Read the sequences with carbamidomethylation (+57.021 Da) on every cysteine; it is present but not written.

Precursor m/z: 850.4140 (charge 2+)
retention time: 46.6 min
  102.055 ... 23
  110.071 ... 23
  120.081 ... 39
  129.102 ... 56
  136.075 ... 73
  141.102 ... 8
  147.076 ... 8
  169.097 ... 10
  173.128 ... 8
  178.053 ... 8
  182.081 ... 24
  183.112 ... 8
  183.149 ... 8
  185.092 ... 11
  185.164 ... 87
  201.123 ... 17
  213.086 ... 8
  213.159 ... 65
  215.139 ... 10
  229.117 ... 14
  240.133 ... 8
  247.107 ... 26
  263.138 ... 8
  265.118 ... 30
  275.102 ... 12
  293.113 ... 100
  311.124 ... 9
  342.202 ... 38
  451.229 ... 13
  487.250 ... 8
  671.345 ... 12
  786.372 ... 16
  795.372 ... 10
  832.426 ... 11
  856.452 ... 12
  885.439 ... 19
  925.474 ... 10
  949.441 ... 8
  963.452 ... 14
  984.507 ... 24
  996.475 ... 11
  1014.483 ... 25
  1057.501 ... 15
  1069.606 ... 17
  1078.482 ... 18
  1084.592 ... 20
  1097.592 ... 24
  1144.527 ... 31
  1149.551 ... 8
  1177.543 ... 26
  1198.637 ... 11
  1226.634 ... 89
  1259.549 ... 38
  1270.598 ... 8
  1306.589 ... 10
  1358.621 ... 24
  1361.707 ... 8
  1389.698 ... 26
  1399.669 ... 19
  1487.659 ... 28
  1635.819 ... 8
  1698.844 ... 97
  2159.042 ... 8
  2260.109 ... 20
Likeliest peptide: LVEVDSGRQIEYEY
Estimated probability: 99%
Mods: none
Chemical formula: C75H114N18O27
Monoisotopic mass: 1698.8101 Da
Mass error: +2.0 ppm
Backbone bonds with an ion: 11 of 13
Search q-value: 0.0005
From protein: Lamin-B1 (Lmnb1, P14733)
Location: 228-241
Organism: Mus musculus
Residues whose order the peaks leave open: L1-V2, G7-R8
Assignments: 102.055 -> E immonium, 136.075 -> Y immonium, 182.081 -> y1, 185.164 -> a2, 201.123 -> int(VE-CO), 213.159 -> b2, 229.117 -> int(VE), 293.113 -> y2-H2O, 311.124 -> y2, 342.202 -> b3, 856.452 -> b8, 984.507 -> b9, 1057.501 -> y8, 1097.592 -> b10, 1144.527 -> y9, 1198.637 -> a11, 1226.634 -> b11, 1259.549 -> y10, 1358.621 -> y11, 1361.707 -> a12, 1389.698 -> b12, 1487.659 -> y12

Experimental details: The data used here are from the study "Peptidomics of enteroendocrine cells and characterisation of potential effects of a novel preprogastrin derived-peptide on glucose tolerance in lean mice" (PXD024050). The origin of the sample is Mus musculus. Digestion protocol: none (no protease). Instrument of acquisition: Q Exactive.